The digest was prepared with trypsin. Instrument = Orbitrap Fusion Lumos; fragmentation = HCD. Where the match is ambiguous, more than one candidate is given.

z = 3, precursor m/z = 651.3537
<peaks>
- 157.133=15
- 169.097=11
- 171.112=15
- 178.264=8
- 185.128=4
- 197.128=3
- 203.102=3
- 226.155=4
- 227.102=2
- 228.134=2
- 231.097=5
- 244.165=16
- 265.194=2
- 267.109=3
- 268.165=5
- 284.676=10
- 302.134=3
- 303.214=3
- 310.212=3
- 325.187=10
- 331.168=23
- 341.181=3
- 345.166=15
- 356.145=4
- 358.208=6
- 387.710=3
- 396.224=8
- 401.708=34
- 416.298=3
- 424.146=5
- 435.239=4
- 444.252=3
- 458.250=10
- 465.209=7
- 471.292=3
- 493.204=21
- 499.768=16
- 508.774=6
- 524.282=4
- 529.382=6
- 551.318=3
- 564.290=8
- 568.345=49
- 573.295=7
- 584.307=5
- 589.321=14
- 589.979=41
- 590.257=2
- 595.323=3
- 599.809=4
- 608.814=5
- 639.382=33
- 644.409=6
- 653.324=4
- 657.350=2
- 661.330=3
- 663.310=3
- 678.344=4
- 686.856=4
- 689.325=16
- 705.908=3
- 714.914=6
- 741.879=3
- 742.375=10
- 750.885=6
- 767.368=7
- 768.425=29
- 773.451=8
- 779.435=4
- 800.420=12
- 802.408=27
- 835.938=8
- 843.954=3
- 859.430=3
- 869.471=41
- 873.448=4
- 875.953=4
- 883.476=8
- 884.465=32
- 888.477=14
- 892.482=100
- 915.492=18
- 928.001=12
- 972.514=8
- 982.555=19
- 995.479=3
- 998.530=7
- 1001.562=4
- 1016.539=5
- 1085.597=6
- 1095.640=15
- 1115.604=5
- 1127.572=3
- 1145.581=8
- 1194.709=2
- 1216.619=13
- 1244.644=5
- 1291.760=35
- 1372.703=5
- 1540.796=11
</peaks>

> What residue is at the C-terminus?
K = lysine.

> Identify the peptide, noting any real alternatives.
ALPAVQQENLDEDLIRK
Confidence in the match: 0.99
Not ruled out: nothing close

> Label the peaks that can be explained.
  303.214 y2
  416.298 y3
  529.382 y4
  265.194 y4++
  644.409 y5
  773.451 y6
  888.477 y7
  1001.562 y8
  1115.604 y9
  1244.644 y10
  1372.703 y11
  686.856 y11++
  750.885 y12++
  800.420 y13++
  835.938 y14++
  884.465 y15++
  589.979 y15+++
  185.128 b2
  678.344 y11-NH3++
  741.879 y12-H2O++
  742.375 y12-NH3++
  875.953 y15-NH3++
  157.133 a2
Likely also present: VAPEEHPVLLTEAPLNPK/3 at m/z 652.02, with b2 171.112, y2 244.165, b3 268.165, y3 358.208, y4 471.292, y5 568.345, y6 639.382, b6 663.310, y7 768.425, b8 859.430, y8 869.471, b9 972.514, y9 982.555, b10 1085.597, y10 1095.640, y11 1194.709, y12 1291.760